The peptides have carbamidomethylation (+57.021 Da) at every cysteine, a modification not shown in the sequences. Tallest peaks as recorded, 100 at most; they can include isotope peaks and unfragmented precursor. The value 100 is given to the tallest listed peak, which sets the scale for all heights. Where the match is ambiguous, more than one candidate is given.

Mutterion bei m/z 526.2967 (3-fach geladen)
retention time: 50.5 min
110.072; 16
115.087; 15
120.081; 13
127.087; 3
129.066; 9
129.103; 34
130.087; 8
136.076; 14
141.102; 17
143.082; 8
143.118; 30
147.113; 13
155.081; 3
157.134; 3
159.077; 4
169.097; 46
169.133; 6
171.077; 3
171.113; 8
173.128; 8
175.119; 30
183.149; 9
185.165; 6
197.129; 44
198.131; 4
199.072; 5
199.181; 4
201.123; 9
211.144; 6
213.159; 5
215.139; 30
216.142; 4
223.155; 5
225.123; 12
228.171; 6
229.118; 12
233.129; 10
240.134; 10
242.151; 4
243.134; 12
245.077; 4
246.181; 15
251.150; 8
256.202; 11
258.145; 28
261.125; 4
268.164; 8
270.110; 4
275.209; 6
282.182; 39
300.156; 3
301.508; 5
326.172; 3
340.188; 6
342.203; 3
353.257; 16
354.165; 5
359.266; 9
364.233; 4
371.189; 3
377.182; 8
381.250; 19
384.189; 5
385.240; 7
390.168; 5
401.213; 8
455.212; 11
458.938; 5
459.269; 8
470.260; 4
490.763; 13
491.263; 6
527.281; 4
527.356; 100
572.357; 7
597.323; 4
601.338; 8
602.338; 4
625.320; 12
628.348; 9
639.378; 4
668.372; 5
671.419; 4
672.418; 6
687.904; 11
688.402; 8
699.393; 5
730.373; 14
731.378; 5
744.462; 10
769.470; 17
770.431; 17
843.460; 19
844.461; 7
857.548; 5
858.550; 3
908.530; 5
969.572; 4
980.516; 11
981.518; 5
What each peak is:
175.12	y1
401.21	y3
601.34	y5
730.37	y6
843.46	y7
980.52	y8
490.76	y8++
668.37	y11++
143.08	b2
242.15	b3
371.19	b4
384.19	y3-NH3
628.35	b12-H2O++
115.09	a2
110.07	H immonium
491.26	y8++ isotope
602.34	y5 isotope
731.38	y6 isotope
844.46	y7 isotope
981.52	y8 isotope
Top hit: AAVELLHLESLPER (0.99)
Calculated mass: 1575.8621 Da
Explained intensity: 18%
Order taken from the database: S10-L11, P12-E13

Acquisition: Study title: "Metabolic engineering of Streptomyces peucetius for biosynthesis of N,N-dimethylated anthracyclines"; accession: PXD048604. The sample originates from Streptomyces peucetius subsp. caesius. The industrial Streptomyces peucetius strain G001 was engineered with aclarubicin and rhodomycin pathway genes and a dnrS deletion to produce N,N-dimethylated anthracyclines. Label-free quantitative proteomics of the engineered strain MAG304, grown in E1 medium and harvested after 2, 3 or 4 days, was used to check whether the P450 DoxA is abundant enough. enzyme=trypsin. Instrument: Q Exactive HF (fragmentation by HCD).